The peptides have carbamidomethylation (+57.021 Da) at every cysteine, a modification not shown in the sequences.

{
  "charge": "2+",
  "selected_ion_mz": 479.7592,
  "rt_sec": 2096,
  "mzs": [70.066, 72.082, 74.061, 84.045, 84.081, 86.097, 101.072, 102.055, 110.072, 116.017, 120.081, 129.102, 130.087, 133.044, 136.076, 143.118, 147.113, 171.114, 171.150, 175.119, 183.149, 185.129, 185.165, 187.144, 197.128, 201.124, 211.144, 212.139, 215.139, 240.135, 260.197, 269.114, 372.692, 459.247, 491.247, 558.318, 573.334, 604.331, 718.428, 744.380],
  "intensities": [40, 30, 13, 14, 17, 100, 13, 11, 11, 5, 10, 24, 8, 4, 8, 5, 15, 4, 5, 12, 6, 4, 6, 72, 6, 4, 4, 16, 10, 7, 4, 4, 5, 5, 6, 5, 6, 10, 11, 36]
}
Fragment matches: 175.119: y1 +R, 459.247: y3 +HF, 558.318: y4 +V, 744.380: y6 +GE, 372.692: y6(2+), 215.139: b2 +TI, 197.128: b2-18, 74.061: a1, 187.144: a2, 143.118: IG-28 internal, 171.114: IG internal, 72.082: imm(V), 84.045: imm(E-18), 86.097: imm(L/I), 102.055: imm(E), 110.072: imm(H), 120.081: imm(F)
Peptide candidates:
1. TIGEVHFR, probability 0.98
Molecular formula: C43H67N13O12
Theoretical neutral mass: 957.5032 Da
Backbone bonds with an ion: 4 of 7
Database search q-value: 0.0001
Protein: WD40 repeat protein (GL50803_0010822, A8B6Z3)
Organism: Giardia intestinalis
Order not shown by the fragments: T1-I2, G3-E4, H6-F7

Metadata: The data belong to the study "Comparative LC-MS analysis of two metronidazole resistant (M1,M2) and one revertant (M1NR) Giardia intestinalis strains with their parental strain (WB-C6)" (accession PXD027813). Organism of origin: Giardia lamblia ATCC 50803. The peptides come from proteins digested with trypsin. Which instrument and fragmentation? Q Exactive Plus and HCD.